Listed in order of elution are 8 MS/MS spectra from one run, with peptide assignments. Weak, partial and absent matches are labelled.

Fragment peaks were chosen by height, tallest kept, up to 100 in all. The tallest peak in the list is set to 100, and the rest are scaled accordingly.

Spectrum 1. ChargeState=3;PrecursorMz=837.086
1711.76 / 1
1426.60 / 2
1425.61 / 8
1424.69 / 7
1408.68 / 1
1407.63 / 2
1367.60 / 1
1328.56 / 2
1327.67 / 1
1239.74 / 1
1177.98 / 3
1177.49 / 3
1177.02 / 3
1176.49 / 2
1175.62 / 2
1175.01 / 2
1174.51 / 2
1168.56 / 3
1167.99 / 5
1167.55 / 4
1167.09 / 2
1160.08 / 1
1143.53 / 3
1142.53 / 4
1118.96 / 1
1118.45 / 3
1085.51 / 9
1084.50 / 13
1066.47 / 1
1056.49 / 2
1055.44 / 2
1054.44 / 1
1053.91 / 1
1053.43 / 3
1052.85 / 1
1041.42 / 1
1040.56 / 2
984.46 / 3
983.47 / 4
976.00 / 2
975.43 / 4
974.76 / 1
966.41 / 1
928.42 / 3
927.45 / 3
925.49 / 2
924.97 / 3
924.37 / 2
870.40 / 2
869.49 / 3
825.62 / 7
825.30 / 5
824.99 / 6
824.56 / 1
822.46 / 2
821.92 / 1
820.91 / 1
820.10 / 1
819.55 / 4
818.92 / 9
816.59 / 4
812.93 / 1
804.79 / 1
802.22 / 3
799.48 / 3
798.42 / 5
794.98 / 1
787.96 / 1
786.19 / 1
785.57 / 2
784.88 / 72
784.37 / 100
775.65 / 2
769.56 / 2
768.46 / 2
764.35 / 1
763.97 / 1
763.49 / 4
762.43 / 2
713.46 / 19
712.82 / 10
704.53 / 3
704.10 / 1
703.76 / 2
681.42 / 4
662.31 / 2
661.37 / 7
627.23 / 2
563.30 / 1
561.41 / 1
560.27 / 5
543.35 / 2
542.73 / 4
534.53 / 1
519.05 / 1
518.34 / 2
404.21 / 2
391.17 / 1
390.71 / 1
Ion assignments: no assignments
Top hit: not identified

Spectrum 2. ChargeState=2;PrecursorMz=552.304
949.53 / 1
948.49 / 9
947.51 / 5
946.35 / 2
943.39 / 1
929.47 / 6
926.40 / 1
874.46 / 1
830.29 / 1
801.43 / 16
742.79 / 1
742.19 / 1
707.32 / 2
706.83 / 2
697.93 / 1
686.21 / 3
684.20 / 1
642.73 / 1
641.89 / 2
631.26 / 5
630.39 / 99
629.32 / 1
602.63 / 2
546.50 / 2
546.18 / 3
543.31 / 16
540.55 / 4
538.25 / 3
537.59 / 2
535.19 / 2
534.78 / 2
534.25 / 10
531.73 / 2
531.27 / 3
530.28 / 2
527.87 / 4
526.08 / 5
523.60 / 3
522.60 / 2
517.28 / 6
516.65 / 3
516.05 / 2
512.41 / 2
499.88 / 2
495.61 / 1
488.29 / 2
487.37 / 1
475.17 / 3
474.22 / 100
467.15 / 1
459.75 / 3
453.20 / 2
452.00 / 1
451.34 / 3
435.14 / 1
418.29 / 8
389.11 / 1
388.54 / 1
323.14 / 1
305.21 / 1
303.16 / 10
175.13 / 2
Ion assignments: no assignments
Top hit: unknown

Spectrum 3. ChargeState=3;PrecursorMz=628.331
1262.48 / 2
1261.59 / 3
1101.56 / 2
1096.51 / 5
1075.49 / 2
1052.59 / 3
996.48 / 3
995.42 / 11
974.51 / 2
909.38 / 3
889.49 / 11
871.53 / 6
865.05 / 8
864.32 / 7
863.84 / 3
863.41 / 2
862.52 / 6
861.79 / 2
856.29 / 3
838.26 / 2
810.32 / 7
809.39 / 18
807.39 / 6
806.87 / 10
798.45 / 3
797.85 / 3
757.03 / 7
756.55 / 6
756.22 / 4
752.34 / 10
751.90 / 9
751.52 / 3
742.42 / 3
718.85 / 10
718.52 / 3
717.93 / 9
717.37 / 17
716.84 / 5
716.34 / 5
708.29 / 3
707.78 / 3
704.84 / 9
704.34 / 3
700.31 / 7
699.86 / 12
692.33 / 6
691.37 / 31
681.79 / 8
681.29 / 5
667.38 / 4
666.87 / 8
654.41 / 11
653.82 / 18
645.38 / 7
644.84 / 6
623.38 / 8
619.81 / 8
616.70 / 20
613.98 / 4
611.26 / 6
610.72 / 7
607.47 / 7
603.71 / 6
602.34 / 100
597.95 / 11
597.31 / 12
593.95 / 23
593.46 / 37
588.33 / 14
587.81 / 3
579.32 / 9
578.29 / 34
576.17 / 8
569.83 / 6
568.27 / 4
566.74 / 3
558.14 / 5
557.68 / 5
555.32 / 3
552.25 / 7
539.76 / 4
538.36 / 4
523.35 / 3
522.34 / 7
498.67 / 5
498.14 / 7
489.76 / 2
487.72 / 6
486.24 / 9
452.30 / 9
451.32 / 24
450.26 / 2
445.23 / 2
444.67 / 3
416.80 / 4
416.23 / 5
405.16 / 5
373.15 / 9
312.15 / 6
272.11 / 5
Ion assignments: no assignments
Top hit: no peptide assigned

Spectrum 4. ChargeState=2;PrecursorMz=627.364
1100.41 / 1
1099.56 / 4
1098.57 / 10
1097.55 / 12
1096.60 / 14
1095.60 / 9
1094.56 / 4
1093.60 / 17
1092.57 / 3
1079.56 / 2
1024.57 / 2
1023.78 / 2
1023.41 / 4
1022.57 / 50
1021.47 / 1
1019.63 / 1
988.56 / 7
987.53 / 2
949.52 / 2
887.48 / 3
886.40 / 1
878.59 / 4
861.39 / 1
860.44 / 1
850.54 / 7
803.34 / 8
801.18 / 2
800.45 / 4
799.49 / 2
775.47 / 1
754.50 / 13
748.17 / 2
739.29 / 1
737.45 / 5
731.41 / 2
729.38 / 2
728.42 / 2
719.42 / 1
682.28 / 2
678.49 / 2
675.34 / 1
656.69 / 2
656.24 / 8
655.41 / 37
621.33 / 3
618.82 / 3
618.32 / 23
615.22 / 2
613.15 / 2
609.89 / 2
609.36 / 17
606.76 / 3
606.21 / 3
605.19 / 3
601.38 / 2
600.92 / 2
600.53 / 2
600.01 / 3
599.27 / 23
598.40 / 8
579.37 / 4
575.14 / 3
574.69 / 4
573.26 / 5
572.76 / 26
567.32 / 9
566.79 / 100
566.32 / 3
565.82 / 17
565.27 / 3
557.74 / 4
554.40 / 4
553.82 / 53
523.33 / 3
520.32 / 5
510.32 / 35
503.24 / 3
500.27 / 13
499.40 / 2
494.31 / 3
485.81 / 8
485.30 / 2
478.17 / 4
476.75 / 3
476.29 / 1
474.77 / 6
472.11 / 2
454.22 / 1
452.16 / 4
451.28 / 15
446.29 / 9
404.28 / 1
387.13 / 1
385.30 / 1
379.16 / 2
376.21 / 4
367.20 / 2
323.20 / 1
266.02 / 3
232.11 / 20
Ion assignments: y2 (232.11), b1 (376.21), y5-H2O (499.40), y5-NH3 (500.27), b2 (523.33), precursor-H2O²⁺ (618.32), b4 (737.45), b5 (850.54), y8 (878.59), b7 (1022.57), b7+i (1023.41)
Top hit: (tmtpro)-AFTLIGDGR (favoured)

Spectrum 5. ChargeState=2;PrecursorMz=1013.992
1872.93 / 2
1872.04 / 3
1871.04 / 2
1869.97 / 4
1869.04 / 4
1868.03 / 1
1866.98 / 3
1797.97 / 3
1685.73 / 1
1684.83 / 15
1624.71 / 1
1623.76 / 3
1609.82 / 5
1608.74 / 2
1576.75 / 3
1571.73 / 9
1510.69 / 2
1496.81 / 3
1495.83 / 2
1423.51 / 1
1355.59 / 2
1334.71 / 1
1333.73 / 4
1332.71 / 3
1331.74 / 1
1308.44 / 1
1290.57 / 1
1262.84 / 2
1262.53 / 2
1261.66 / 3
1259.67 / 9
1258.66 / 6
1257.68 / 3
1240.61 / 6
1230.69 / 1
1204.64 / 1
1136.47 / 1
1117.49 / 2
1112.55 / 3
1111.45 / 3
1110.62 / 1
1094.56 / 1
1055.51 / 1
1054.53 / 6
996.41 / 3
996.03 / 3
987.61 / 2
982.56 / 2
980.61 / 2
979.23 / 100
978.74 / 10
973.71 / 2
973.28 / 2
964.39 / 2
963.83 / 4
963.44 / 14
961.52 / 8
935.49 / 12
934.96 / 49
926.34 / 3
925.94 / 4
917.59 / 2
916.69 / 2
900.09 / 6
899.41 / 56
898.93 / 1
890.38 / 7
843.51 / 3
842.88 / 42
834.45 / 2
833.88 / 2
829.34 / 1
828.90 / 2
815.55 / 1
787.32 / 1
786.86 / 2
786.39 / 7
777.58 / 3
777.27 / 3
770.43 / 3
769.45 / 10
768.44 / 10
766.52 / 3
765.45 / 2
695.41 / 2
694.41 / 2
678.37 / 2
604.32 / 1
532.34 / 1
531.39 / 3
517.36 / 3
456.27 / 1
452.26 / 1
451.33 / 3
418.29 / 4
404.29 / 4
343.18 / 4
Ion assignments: no assignments
Top hit: none found

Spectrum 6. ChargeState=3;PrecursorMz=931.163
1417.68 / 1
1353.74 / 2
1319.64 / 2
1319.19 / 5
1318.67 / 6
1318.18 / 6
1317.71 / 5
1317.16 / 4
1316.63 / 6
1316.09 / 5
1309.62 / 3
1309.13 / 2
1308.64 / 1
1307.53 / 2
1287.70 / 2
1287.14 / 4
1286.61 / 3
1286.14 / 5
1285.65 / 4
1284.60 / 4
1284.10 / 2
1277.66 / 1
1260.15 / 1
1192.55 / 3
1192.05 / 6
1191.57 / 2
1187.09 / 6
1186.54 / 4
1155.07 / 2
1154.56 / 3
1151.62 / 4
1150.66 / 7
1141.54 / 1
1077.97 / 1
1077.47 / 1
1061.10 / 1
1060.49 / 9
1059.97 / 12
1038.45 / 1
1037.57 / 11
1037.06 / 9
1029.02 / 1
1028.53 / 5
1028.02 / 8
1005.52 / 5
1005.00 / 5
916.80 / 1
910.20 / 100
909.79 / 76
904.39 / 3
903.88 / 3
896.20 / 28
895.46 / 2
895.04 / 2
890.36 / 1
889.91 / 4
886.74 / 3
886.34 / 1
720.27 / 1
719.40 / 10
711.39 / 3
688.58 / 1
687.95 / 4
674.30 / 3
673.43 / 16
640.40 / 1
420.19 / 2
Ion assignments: y7 (673.43), y7+i (674.30), b9²⁺ (687.95), b4 (719.40), b4+i (720.27), y19²⁺ (1037.06), b16²⁺ (1059.97), y22²⁺ (1186.54), y14 (1417.68)
Top hit: (tmtpro)-DALDWTVLRPGM(ox)LTNDAGTGLVR (favoured)

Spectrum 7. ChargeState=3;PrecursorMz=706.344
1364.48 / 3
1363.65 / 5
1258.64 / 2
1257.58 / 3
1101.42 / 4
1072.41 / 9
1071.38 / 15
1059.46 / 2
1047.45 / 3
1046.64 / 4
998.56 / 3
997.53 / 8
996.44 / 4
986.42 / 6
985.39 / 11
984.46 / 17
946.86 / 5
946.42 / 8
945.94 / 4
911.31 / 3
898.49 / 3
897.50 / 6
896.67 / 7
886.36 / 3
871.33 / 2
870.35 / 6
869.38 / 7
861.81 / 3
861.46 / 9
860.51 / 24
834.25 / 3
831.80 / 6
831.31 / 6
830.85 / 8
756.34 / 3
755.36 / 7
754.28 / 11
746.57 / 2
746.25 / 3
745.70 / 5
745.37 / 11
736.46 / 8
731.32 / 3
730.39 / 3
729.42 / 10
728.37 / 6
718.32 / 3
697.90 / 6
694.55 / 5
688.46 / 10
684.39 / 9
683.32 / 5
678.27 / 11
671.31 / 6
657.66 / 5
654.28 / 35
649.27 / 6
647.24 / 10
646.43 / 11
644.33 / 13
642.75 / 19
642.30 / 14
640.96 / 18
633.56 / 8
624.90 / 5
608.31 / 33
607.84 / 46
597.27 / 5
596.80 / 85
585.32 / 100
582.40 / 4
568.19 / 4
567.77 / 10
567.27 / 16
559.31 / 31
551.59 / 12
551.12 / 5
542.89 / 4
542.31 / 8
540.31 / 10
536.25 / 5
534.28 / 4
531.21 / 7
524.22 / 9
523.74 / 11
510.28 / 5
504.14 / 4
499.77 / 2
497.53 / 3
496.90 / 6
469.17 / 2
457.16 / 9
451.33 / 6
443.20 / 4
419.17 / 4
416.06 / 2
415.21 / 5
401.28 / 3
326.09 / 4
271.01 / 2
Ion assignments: no assignments
Top hit: unidentified

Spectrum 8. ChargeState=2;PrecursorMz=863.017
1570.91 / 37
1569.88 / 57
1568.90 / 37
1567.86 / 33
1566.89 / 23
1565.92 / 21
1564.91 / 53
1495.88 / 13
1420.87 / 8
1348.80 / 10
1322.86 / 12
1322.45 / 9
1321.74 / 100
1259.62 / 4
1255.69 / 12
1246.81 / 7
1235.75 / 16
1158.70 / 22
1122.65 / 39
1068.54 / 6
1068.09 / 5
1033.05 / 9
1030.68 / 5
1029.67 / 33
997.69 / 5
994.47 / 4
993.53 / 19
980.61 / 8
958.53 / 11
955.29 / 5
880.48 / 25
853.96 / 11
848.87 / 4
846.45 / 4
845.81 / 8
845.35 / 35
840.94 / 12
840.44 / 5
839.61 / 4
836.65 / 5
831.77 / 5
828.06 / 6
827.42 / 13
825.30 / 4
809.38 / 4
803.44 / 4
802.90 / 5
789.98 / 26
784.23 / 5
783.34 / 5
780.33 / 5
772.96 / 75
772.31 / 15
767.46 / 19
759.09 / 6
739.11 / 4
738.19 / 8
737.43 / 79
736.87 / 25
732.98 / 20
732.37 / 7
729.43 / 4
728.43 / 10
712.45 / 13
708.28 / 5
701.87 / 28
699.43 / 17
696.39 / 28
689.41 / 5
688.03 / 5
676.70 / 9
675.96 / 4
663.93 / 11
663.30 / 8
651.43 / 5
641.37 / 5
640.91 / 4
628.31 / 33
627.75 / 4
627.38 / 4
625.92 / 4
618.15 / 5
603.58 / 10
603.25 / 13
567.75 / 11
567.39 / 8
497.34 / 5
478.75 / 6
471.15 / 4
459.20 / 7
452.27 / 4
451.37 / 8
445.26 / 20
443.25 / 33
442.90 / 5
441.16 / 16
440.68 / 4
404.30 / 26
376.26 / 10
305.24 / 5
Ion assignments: no assignments
Top hit: no peptide assigned

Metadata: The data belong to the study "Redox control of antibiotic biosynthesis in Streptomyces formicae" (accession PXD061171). The sample is from Streptomyces formicae. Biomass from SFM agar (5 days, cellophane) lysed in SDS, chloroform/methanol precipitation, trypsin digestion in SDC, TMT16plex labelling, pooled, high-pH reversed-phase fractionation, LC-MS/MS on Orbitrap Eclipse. Conditions of this sample: material: whole-cell biomass; medium: SFM agar; time: 5 days growth. Digested with trypsin. Fragmentation: CID; instrument: Orbitrap Eclipse. Expect fragment mass errors of up to 0.5 m/z.